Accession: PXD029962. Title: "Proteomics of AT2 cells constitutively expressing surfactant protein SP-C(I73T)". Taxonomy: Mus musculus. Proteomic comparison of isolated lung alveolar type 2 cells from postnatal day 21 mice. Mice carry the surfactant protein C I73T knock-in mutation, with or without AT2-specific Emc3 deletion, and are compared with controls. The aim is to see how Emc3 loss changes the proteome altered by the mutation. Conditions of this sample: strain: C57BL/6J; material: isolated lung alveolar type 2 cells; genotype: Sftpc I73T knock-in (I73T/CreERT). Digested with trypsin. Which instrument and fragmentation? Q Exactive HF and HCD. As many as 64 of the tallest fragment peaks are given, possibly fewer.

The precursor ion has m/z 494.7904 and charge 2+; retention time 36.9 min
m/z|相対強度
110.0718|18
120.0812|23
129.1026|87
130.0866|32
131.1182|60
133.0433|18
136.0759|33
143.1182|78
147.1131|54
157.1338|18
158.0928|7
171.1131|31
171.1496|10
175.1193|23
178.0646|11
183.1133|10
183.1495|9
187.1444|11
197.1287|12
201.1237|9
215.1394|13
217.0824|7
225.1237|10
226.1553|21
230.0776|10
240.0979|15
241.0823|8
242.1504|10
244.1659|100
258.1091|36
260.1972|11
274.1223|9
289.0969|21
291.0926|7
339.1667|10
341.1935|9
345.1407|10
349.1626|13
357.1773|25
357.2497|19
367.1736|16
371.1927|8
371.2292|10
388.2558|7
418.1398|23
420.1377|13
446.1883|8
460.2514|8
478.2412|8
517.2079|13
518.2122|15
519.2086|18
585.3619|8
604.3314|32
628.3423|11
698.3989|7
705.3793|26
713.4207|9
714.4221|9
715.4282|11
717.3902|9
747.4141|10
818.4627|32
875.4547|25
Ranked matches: {"AVLTSEQLK": "99%"}
Molecular formula: C43H77N11O15 | Monoisotopic mass: 987.5601 Da | Precursor error: +6.3 ppm | Explained intensity: 34% | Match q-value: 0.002 | Protein match: Histidine--tRNA ligase, mitochondrial (Hars2, Q99KK9) | Position in protein: 38-46 | Residues the ladder does not order: A1-V2, S5-E6
Assignments:
mz,ion
129.1026,y(1)-H2O
130.0866,y(1)-NH3
143.1182,a(2)
147.1131,y(1)
171.1131,b(2)
260.1972,y(2)
345.1407,internal SEQ
371.1927,internal EQL
371.2292,y(3)-NH3
388.2558,y(3)
446.1883,internal TSEQ
604.3314,y(5)
705.3793,y(6)
818.4627,y(7)